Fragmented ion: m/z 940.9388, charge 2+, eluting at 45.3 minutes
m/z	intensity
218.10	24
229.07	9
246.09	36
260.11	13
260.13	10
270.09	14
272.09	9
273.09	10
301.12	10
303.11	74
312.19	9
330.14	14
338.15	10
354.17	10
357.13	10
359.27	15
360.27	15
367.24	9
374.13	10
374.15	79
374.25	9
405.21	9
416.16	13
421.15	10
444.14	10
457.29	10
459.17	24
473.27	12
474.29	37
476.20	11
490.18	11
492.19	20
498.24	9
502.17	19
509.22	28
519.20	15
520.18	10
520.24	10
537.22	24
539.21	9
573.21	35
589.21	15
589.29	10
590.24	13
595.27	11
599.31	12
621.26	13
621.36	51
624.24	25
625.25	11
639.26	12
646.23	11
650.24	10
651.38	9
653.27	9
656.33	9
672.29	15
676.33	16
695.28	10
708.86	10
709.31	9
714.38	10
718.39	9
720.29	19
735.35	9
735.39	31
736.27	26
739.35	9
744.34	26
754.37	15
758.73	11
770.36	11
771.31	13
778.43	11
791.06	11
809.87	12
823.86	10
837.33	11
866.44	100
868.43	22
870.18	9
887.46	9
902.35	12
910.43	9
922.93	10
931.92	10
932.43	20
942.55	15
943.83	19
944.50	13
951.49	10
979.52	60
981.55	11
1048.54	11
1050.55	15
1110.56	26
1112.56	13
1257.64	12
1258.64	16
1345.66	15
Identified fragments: 359.27 y3 +LVK; 474.29 y4 +D; 621.36 y5 +F; 735.39 y6 +N; 866.44 y7 +M; 979.52 y8 +L; 1110.56 y9 +M; 1257.64 y10 +F; 754.37 y12^2 +YS; 246.09 b2 +NM; 303.11 b3 +G; 374.15 b4 +A; 537.22 b5 +Y; 624.24 b6 +S; 771.31 b7 +F; 902.35 b8 +M; 718.39 y6-17; 229.07 b2-17; 357.13 b4-17; 519.20 b5-18; 520.18 b5-17; 218.10 a2; 509.22 a5; 931.92 precursor-18^2; 932.43 precursor-17^2; 1258.64 y10 M+1
Best candidate: NMGAYSFMLMNFDLVK
Confidence: 0.99
Molecular formula: C85H129N19O23S3 | Calculated mass: 1879.8671 Da | Precursor error: -2.1 ppm | Backbone bonds with an ion: 12 of 15 | Measured neutral mass: 1879.863 Da | Residues the ladder does not order: N1-M2, L14-K16

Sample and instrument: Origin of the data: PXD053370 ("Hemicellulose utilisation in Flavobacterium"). The biological source of the sample is Flavobacterium sp. F52. Recorded for this sample: strain: DSM2064 (UW101); material: whole cells; medium: minimal A medium with xyloglucan. Protease: trypsin. MS used: Orbitrap Fusion.